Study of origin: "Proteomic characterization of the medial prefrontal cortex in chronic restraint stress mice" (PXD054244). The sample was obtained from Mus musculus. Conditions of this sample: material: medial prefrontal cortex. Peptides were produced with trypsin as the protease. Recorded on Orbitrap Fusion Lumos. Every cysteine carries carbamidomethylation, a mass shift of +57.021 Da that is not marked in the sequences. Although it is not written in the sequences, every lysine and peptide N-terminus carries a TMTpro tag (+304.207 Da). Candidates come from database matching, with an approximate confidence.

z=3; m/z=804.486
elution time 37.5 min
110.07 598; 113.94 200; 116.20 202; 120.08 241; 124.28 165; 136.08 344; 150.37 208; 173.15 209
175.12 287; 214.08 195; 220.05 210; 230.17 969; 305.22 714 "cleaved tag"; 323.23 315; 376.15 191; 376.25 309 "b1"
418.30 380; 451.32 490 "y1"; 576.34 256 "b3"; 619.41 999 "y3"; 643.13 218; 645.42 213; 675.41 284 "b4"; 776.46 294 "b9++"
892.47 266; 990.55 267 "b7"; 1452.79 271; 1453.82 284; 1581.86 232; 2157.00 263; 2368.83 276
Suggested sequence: AAEVESVKEQLPAK (99%)
Chemical formula: C89[13C]21H186N20[15N]6O32 | Calculated mass: 2410.4253 Da | Explained intensity: 35% | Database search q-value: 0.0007 | Source protein: Microtubule-associated protein 4 (Map4, P27546) | Measured neutral mass: 2410.436 Da | Residues the ladder does not order: A2-E3, E5-V7, K8-E9, Q10-L11, P12-A13